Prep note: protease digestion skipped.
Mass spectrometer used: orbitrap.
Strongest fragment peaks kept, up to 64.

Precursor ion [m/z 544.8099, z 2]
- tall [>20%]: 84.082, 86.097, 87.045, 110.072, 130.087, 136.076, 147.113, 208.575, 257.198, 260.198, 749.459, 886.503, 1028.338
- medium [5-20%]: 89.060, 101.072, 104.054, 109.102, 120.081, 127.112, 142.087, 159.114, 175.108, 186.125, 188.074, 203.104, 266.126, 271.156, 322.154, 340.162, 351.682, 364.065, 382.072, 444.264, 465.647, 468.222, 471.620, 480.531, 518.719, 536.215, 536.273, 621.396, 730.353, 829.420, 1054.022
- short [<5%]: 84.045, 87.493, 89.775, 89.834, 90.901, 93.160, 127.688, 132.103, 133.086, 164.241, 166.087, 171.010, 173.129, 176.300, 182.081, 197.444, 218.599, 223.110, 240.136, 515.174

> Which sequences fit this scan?
TTHQVYVLK (confident)

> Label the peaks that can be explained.
84.045: Q-NH3 immonium
84.082: K-NH3 immonium
86.097: L/I immonium
101.072: Q immonium
110.072: H immonium
130.087: y1-NH3
136.076: Y immonium
147.113: y1
175.108: a2
203.104: b2
260.198: y2
266.126: int HQ
322.154: b3-H2O
340.162: b3
468.222: b4
621.396: y5
730.353: b6
749.459: y6
829.420: b7
886.503: y7

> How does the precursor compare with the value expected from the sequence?
Against the calculated m/z of 544.8086, the error is +2.4 ppm.

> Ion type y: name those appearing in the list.
y1, y2, y5, y6 and y7.

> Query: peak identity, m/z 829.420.
Ion b7 is the peak at m/z 829.420: the first 7 residues (TTHQVYV), charge 1+.

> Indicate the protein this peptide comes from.
Carboxy-terminal domain RNA polymerase II polypeptide A small phosphatase 2 (CTDSP2, O14595), residues 134 to 142.